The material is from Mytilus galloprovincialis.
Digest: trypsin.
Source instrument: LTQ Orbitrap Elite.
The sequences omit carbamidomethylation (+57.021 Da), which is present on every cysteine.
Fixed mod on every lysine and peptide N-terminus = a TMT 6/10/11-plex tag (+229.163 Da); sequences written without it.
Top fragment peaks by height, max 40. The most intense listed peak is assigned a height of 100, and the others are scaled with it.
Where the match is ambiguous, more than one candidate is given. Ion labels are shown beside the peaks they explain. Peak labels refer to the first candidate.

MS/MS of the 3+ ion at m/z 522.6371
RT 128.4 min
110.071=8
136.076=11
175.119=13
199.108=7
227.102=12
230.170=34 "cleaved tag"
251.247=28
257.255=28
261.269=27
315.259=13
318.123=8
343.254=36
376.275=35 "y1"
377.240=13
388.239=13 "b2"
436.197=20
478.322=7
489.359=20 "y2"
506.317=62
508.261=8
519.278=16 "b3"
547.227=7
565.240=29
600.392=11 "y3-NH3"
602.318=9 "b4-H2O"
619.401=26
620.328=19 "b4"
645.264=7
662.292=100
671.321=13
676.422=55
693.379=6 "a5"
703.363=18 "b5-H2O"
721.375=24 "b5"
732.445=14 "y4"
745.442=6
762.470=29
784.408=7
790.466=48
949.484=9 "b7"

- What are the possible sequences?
  SAMTTLDQLK
Est. probability: 0.99

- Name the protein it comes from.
  Transaldolase (MGAL_10B014335, A0A8B6FQW6), residues 9 to 18.

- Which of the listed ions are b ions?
  b2, b3, b4, b5 and b7.